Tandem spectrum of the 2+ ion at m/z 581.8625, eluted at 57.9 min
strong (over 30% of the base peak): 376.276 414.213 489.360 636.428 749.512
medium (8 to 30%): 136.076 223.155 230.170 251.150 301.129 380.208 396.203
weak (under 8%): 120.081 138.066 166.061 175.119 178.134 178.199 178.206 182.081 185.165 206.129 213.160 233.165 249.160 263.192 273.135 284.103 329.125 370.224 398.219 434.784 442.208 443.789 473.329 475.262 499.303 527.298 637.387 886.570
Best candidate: LYHLFLK[TMT6plex] (99%)
Chemical formula: C56[13C]4H92N11[15N]O11
Calculated monoisotopic mass: 1161.7113 Da
From protein: Succinate--CoA ligase [GDP-forming] subunit beta, mitochondrial (Suclg2, Q9Z2I8)
Location: 229-235
Stretches of unproven order: L1-Y2
What each peak is:
imm. F 120.081
imm. Y 136.076
internal-HL-28 223.155
intact tag 230.170
a2 249.160
internal-HL 251.150
internal-YH-28 273.135
internal-YH 301.129
y1 376.276
b3-18 396.203
internal-HLF 398.219
b3 414.213
y5(2+) 443.789
y2 489.360
a4 499.303
b4 527.298
y3 636.428
y4 749.512
y5 886.570

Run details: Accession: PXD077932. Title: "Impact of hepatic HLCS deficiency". The material is from Mus musculus. The proteins were cleaved with trypsin. The measurements used Orbitrap Fusion Lumos as the mass spectrometer and HCD for fragmentation.